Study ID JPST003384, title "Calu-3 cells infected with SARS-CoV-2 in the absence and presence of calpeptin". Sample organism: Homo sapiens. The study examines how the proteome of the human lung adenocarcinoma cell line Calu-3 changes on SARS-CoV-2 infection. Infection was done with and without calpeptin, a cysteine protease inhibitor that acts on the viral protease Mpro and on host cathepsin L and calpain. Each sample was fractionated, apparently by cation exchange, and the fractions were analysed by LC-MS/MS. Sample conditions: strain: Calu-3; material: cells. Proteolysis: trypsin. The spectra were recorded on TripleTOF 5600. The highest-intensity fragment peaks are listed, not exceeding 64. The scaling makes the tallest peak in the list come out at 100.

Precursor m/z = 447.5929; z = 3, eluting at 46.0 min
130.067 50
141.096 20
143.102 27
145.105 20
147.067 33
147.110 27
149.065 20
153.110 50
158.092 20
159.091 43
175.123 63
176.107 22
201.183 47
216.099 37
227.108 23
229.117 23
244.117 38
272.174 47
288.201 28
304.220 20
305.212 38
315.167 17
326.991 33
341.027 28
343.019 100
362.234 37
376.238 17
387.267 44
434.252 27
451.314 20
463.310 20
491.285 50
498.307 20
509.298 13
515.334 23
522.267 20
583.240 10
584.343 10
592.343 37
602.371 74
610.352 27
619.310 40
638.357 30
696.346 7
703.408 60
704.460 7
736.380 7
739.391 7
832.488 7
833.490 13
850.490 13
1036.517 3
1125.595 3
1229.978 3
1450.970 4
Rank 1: (itraq8)-WFTSQVIR [99%]
Modifications: an iTRAQ 8-plex tag on the N-terminus; Elemental formula: C56[13C]7H97N16[15N]O15; Calculated mass: 1339.7555 Da; Precursor error: +1.0 ppm; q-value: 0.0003; Protein: Cytoplasmic dynein 1 heavy chain 1 (DYNC1H1, Q14204); Location: 3053-3060; Protein's organism: Homo sapiens; Precursor neutral mass: 1339.757 Da; Order not shown by the fragments: I7-R8
Assigned peaks:
y1-17	158.092
immonium W	159.091
y2	288.201
cleaved tag	305.212
int SQV	315.167
y3	387.267
b1	491.285
y4-17	498.307
y4	515.334
y5-18	584.343
y5	602.371
b2	638.357
y6	703.408
y7	850.490